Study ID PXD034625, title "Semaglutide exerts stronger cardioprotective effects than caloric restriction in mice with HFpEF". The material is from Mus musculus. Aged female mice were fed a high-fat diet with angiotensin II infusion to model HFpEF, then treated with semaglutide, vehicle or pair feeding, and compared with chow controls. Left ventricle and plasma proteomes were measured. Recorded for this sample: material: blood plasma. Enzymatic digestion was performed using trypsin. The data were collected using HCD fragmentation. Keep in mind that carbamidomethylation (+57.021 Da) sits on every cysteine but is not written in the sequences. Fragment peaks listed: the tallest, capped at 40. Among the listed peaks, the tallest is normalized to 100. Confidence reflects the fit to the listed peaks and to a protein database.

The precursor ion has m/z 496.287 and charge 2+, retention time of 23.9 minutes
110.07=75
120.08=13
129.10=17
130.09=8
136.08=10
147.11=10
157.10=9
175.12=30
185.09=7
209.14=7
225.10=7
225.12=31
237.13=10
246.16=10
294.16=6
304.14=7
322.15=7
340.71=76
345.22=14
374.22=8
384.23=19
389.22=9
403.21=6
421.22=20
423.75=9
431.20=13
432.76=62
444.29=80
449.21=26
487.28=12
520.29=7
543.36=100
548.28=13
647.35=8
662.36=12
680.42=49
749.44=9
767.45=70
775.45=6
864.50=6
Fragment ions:
- 175.12: y1
- 246.16: y2
- 345.22: y3
- 444.29: y4
- 543.36: y5
- 680.42: y6
- 340.71: y6++
- 767.45: y7
- 384.23: y7++
- 864.50: y8
- 432.76: y8++
- 225.12: b2
- 449.21: b4
- 548.28: b5
- 647.35: b6
- 749.44: y7-H2O
- 423.75: y8-H2O++
- 431.20: b4-H2O
- 421.22: a4
- 520.29: a5
- 487.28: precursor-H2O++
- 157.10: internal PS-CO
- 185.09: internal PS
- 209.14: internal HV-CO
- 225.10: internal SH
- 237.13: internal HV
- 304.14: internal PSH-H2O
- 322.15: internal PSH
- 110.07: immonium H
Interpretation: [+27.9949]-VPSHVVVAR (prob. 0.85)
Chemical formula: C44H74N14O12
Calculated mass: 990.5611 Da
Bond coverage: 8 of 8
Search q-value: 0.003
Observed mass: 990.559 Da
Order not fixed by the main ion series: none